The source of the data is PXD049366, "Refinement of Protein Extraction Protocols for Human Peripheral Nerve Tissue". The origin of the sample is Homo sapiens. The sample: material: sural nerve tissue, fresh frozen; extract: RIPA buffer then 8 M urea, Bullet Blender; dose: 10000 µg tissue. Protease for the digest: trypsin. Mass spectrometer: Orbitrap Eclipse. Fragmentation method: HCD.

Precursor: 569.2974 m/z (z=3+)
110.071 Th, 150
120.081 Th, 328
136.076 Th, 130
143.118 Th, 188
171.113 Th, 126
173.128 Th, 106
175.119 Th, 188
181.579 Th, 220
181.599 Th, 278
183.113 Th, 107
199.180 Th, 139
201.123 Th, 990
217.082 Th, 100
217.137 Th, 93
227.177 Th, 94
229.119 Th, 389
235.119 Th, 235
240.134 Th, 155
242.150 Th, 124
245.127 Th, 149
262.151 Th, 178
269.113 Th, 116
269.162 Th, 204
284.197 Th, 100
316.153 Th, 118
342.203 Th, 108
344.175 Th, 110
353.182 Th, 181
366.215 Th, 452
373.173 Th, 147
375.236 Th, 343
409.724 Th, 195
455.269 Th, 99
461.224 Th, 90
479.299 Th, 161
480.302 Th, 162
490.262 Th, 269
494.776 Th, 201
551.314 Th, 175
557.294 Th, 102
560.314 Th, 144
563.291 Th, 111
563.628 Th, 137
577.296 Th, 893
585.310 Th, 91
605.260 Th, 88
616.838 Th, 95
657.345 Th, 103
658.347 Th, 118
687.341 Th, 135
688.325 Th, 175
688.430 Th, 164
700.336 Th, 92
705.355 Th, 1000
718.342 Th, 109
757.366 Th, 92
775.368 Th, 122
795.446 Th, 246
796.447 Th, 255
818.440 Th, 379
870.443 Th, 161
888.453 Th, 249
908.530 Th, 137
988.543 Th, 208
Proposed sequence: GSLDTMLGLLQSDLSR
Est. probability: 99%
Theoretical neutral mass: 1704.8716 Da; Precursor error: -0.7 ppm; Matched intensity: 68%; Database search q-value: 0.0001; Measured neutral mass: 1704.870 Da
Peak identities:
143.118	int LG-CO
171.113	int LG
173.128	int SL-CO
175.119	y1
183.113	int SL-H2O
199.180	int LL-CO
201.123	int SL
217.082	int DT
227.177	int LL
229.119	int LD
240.134	b3-H2O
242.150	int LQ
245.127	y2-NH3
262.151	y2
284.197	int LGL
316.153	int SLD
344.175	y6-H2O++
353.182	y6++
373.173	b4
375.236	y3
409.724	y7++
490.262	y4
494.776	y9++
551.314	y10++
563.291	precursor-H2O+++
563.628	precursor-NH3+++
577.296	y5
605.260	b6
616.838	y11++
687.341	y6-H2O
688.325	y6-NH3
700.336	b7-H2O
705.355	y6
718.342	b7
757.366	b8-H2O
775.368	b8
818.440	y7
870.443	b9-H2O
888.453	b9
988.543	y9